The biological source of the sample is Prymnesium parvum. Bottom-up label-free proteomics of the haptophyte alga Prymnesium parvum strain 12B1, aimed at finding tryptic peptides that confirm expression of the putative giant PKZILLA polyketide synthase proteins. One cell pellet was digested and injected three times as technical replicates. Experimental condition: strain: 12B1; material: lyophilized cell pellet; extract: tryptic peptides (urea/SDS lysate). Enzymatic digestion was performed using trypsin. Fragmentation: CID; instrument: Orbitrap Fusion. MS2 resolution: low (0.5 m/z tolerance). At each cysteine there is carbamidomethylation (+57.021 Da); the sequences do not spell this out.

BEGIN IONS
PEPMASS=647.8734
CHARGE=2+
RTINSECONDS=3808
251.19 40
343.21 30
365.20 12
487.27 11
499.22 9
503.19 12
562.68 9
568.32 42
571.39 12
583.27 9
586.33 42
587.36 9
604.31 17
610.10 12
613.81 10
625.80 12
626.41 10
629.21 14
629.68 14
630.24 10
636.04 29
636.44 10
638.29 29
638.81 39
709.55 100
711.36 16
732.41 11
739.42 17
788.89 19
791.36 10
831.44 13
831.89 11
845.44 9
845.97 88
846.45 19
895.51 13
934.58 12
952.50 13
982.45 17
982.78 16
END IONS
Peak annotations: 343.21 = y3, 499.22 = y5, 709.55 = y7, 895.51 = y9, 982.45 = y10, 487.27 = b6, 586.33 = b7, 952.50 = b11, 568.32 = b7-H2O, 934.58 = b11-H2O, 638.81 = parent-H2O++, 587.36 = b7 iso1
Interpretation: AAAVSSVPLGVAPR (0.90)
Monoisotopic mass: 1293.7405 Da
Explained intensity: 41%
Backbone bonds with an ion: 6 of 13
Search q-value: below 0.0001
Protein: Uncharacterized protein (AB1Y20_009794, A0AB34K5G0)
Protein positions: 262-275
Taxon: Prymnesium parvum
Precursor neutral mass: 1293.732 Da
Residues the ladder does not order: A1-V4, P8-L9, G10-V11, A12-R14